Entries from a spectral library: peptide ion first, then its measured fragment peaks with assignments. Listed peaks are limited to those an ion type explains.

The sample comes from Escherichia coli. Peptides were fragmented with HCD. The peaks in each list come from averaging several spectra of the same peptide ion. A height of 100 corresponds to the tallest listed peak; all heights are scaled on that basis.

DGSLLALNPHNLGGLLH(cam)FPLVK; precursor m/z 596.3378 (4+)
173.057  59% "b2"
232.094  32% "a3"
242.079  67% "b3-H2O"
246.184  18% "y2"
260.089  100% "b3"
299.174  15% "int(ALN)"
345.177  9% "a4"
355.163  35% "b4-H2O"
373.174  11% "b4"
456.321  53% "y4"
603.386  27% "y5"
751.441  9% "y13(2+)"
797.467  14% "y6"
799.975  13% "y14(2+)"
800.466  11% "y14(2+) iso1"
1137.685  22% "y10"
1250.782  10% "y11"
1364.791  9% "y12"
How sure: confident